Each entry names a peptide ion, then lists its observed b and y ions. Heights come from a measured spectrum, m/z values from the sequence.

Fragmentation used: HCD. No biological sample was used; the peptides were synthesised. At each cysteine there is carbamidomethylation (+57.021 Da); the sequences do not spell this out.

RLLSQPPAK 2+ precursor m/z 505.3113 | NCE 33
147.113	135	y1
218.150	18	y2
235.658	6	b4++
270.192	13	b2
299.687	33	b5++
315.203	132	y3
348.214	63	b6++
383.277	55	b3
396.740	15	b7++
412.255	424	y4
432.259	8	b8++
470.309	89	b4
598.367	999	b5
627.346	16	y6
695.420	34	b6
740.430	20	y7
792.473	6	b7
853.514	20	y8
863.510	140	b8

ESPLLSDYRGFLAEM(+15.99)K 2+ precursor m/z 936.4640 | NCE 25
147.113	93	y1
217.082	36	b2
294.148	508	y2
314.135	55	b3
423.191	135	y3
427.219	203	b4
494.228	218	y4
540.303	200	b5
565.787	74	y9++
607.312	93	y5
627.335	43	b6
666.816	35	y11++
689.854	14	b12++
723.358	83	y12++
725.372	19	b13++
742.362	131	b7
754.380	17	y6
789.894	48	b14++
811.402	71	y7
828.427	999	y14++
863.411	58	b15++
871.943	234	y15++
967.503	39	y8
1061.526	62	b9
1130.566	267	y9
1245.593	75	y10
1265.616	73	b11
1332.625	268	y11
1378.700	157	b12
1445.709	90	y12
1449.737	116	b13
1558.793	28	y13
1578.780	221	b14
1655.846	22	y14
1725.815	26	b15

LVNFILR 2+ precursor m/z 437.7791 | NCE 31
175.119	80	y1
213.160	120	b2
288.203	52	y2
327.203	30	b3
331.703	2	y5++
401.287	82	y3
474.271	4	b4
548.355	146	y4
662.398	999	y5
761.467	176	y6

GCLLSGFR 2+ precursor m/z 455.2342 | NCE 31
175.119	78	y1
218.059	695	b2
322.187	21	y2
331.143	230	b3
379.209	152	y3
426.723	25	y7++
444.228	8	b4
466.241	769	y4
579.325	999	y5
692.409	972	y6

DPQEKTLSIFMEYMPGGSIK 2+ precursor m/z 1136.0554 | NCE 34
147.113	128	y1
260.197	48	y2
341.146	94	b3
461.272	57	y5
470.188	192	b4
558.325	999	y6
689.365	188	y7
699.331	125	b6
852.428	65	y8
981.471	98	y9
1078.542	111	y19++
1112.511	109	y10
1259.580	134	y11
1459.696	77	y13

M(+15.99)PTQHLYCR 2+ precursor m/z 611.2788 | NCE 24
175.119	230	y1
245.095	326	b2
335.150	75	y2
346.143	68	b3
474.202	306	b4
489.235	973	y7++
498.213	660	y3
537.761	412	y8++
724.345	102	b6
748.356	999	y5
876.414	496	y6
977.462	516	y7
1074.515	127	y8

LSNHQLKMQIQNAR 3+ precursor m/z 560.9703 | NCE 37
175.119	343	y1
201.123	145	b2
246.156	134	y2
360.199	322	y3
411.235	20	b7++
452.225	128	b4
476.755	71	b8++
488.258	998	y4
494.771	132	y8++
540.785	50	b9++
551.313	31	y9++
580.284	499	b5
601.342	999	y5
615.343	100	y10++
683.872	174	y11++
693.368	281	b6
729.400	851	y6
784.410	101	y13++
860.441	792	y7
988.536	311	y8
1101.620	285	y9
1229.678	109	y10

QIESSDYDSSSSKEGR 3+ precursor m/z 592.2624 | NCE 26
232.140	78	y2
242.150	96	b2
332.175	13	y6++
361.183	34	y3
371.193	16	b3
375.691	16	y7++
419.207	169	y8++
476.720	140	y9++
558.252	242	y10++
576.310	37	y5
615.765	370	y11++
659.281	604	y12++
660.284	60	b6
663.342	59	y6
702.797	999	y13++
750.374	43	y7
767.319	880	y14++
823.861	73	y15++
837.406	75	y8
952.433	44	y9

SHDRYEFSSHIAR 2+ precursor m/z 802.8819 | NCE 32
175.119	537	y1
225.098	505	b2
340.125	160	b3
496.226	83	b4
583.331	85	y5
623.765	343	b10++
633.323	999	y10++
670.363	110	y6
680.307	314	b11++
715.826	229	b12++
759.366	73	y12++
817.432	253	y7
946.474	130	y8
1246.524	81	b10
1359.608	70	b11
1430.645	168	b12

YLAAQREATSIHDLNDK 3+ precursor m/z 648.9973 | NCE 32
147.113	66	y1
262.140	62	y2
277.155	235	b2
348.192	54	b3
371.180	172	y6++
376.183	79	y3
427.722	11	y7++
471.238	30	y8++
489.267	114	y4
521.762	13	y9++
557.280	52	y10++
604.294	154	y5
671.349	30	b12++
699.852	8	y12++
728.863	59	b13++
741.353	216	y6
763.882	42	y13++
785.405	28	b14++
799.400	181	y14++
832.431	12	b7
834.919	999	y15++
842.426	34	b15++
854.437	36	y7
891.461	236	y16++
899.940	65	b16++
903.468	11	b8
941.469	46	y8
1042.516	31	y9
1091.548	59	b10
1204.632	58	b11

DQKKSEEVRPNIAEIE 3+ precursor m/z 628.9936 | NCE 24
148.060	239	y1
244.093	8	b2
261.145	158	y2
390.187	11	y3
461.224	5	y4
500.283	9	b4
550.788	8	b9++
574.308	3	y5
587.315	5	b5
656.336	15	b11++
712.878	61	b12++
716.357	5	b6
748.397	138	b13++
812.918	999	b14++
845.400	5	b7
869.460	367	b15++
944.468	4	b8

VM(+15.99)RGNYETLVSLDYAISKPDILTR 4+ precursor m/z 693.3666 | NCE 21
175.119	5	y1
247.111	4	b2
357.711	17	y6++
369.174	24	b6++
421.758	18	y7++
433.695	173	b7++
465.274	8	y8++
484.219	252	b8++
502.335	12	y4
521.816	43	y9++
531.294	13	y14+++
540.761	370	b9++
557.335	59	y10++
564.317	66	y15+++
574.277	18	b5
590.295	208	b10++
602.012	35	y16+++
633.811	92	b11++
635.695	27	y17+++
638.867	99	y11++
686.351	17	b18+++
690.353	9	b12++
696.380	273	y12++
714.414	62	y6
737.340	25	b6
747.867	27	b13++
752.922	249	y13++
796.438	999	y14++
829.398	8	b14++
845.972	666	y15++
866.383	81	b7
902.514	137	y16++
929.541	19	y8
953.038	143	y17++
967.430	84	b8
1017.560	13	y18++
1080.514	72	b9
1179.583	12	b10

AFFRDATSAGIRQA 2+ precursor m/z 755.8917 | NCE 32
218.114	66	y2
219.113	220	b2
374.215	91	y3
522.282	72	b4
544.320	184	y5
637.309	171	b5
646.839	102	y12++
647.339	670	b12++
702.389	169	y7
708.346	81	b6
720.373	999	y13++
803.437	219	y8
809.394	88	b7
874.474	458	y9
967.463	181	b9
989.501	338	y10
1024.485	195	b10
1137.569	154	b11